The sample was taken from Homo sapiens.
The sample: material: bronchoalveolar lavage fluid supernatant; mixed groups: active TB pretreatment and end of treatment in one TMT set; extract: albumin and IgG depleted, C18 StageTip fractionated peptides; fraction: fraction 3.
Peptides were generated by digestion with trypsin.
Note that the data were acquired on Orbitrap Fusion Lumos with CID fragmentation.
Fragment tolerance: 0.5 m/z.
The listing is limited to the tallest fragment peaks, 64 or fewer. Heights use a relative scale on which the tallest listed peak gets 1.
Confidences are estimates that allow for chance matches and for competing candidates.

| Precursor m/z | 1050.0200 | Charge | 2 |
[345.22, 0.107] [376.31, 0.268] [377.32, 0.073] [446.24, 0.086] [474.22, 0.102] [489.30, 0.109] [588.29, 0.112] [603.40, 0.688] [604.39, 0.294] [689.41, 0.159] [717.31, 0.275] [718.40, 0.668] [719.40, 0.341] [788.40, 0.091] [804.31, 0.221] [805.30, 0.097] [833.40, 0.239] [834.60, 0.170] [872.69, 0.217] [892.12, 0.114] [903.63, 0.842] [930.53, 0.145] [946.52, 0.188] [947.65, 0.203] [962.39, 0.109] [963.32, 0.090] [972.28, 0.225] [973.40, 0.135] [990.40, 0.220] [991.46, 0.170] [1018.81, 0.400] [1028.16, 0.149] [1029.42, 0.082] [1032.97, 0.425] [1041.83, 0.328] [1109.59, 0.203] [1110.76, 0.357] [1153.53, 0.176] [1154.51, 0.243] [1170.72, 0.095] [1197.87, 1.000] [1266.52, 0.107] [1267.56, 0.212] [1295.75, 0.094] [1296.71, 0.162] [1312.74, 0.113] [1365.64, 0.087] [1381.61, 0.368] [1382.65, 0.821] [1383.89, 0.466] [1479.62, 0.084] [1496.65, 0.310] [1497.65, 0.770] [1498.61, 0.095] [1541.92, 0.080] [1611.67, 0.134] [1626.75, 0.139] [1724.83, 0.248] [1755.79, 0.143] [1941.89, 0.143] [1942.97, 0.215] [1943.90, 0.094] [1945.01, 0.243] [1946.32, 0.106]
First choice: [TMT6plex]-DENESWYLDDNIK[TMT6plex] (99%)
Formula: C87[13C]8H141N19[15N]2O32; Cleavages seen: 12 of 12; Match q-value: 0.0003; From protein: Ceruloplasmin (CP, P00450); Protein's organism: Homo sapiens; Precursor neutral mass: 2098.025 Da; Residues the ladder does not order: none
Ions assigned:
- 1382.65: y9
- 603.40: y3
- 718.40: y4
- 1381.61: b9
- 719.40: y4 isotope
- 1041.83: precursor-NH3^2+
- 1496.65: b10
- 604.39: y3 isotope
- 717.31: b4
- 376.31: y1
- 833.40: y5
- 804.31: b5
- 990.40: b6
- 1109.59: y7
- 946.52: y6
- 1153.53: b7
- 991.46: b6 isotope
- 689.41: a4
- 588.29: b3
- 489.30: y2
- 962.39: a6
- 1266.52: b8
- 345.22: b1
- 474.22: b2
- 805.30: b5 isotope
- 1295.75: y8
- 1365.64: y9-NH3
- 446.24: a2
- 1479.62: b10-NH3
- 377.32: y1 isotope